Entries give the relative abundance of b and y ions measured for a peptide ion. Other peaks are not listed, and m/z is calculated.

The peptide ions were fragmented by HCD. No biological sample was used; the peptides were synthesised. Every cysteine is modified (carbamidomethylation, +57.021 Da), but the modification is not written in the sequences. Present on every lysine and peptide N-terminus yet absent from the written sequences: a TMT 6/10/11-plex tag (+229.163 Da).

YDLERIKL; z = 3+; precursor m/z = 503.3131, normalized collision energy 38
132.102;6.0 (y1),
245.184;4.0 (y2 2+),
379.776;20.0 (y4 2+),
393.234;7.0 (b1),
444.297;24.0 (y5 2+),
453.748;10.0 (b5 2+),
489.360;13.0 (y2),
500.839;100.0 (y6 2+),
508.260;93.0 (b2),
558.353;8.0 (y7 2+),
602.444;15.0 (y3),
621.345;28.0 (b3),
750.387;13.0 (b4),
906.488;2.0 (b5)

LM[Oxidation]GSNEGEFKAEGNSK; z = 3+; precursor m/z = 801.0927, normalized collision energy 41
343.254;100.0 (b1),
376.276;52.0 (y1),
463.308;43.0 (y2),
490.290;8.0 (b2),
577.351;19.0 (y3),
596.359;18.0 (y7 2+),
634.372;90.0 (y4),
669.893;31.0 (y8 2+),
734.414;7.0 (y9 2+),
748.386;4.0 (b5),
762.925;25.0 (y10 2+),
763.415;67.0 (y5),
784.413;3.0 (b10 2+),
827.446;8.0 (y11 2+),
834.452;73.0 (y6),
877.429;5.0 (b6),
884.468;16.0 (y12 2+),
927.984;5.0 (y13 2+),
934.450;6.0 (b7),
956.494;21.0 (y14 2+),
969.985;4.0 (b14 2+),
1013.501;7.0 (b15 2+),
1063.493;5.0 (b8),
1191.710;7.0 (y7),
1338.778;5.0 (y8),
1524.842;3.0 (y10)

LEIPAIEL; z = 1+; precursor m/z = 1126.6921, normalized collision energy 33
343.254;12.0 (b1),
374.229;1.0 (y3),
472.297;100.0 (b2),
542.318;10.0 (y5),
585.381;79.0 (b3),
655.403;2.0 (y6),
682.434;6.0 (b4),
753.471;19.0 (b5),
866.555;12.0 (b6),
995.597;8.0 (b7)

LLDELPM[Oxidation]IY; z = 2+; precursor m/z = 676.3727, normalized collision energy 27
182.081;2.0 (y1),
295.165;8.0 (y2),
442.201;1.0 (y3),
456.338;1.0 (b2),
539.253;24.0 (y4),
571.365;4.0 (b3),
700.408;19.0 (b4),
813.492;100.0 (b5),
910.545;1.0 (b6),
1057.580;26.0 (b7),
1170.664;1.0 (b8)

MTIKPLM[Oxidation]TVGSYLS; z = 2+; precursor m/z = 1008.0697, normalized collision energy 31
219.134;4.0 (y2),
361.211;4.0 (b1),
382.197;1.0 (y3),
462.258;3.0 (b2),
526.251;2.0 (y5),
575.342;5.0 (b3),
625.319;2.0 (y6),
645.390;20.0 (b7 2+),
695.914;41.0 (b8 2+),
726.367;2.0 (y7),
745.448;62.0 (b9 2+),
773.959;41.0 (b10 2+),
817.475;100.0 (b11 2+),
899.006;87.0 (b12 2+),
932.600;20.0 (b4),
955.548;71.0 (b13 2+),
1083.539;2.0 (y10),
1142.737;3.0 (b6),
1289.773;4.0 (b7),
1390.820;2.0 (b8)

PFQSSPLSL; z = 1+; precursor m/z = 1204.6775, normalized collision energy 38
219.134;2.0 (y2),
327.223;6.0 (b1),
429.271;4.0 (y4),
474.291;67.0 (b2),
602.350;100.0 (b3),
689.382;73.0 (b4),
776.414;47.0 (b5),
986.551;9.0 (b7),
1073.583;8.0 (b8)

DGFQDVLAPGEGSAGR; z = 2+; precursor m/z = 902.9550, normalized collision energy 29
345.197;42.8 (b1),
447.231;42.8 (y5),
549.287;14.3 (b3),
677.346;14.3 (b4),
730.348;85.7 (y8),
792.373;100.0 (b5),
801.385;42.8 (y9),
891.441;42.8 (b6),
914.469;28.6 (y10),
1004.525;42.8 (b7),
1013.537;71.4 (y11),
1075.562;85.7 (b8),
1128.564;14.3 (y12),
1256.623;14.3 (y13),
1460.713;28.6 (y15)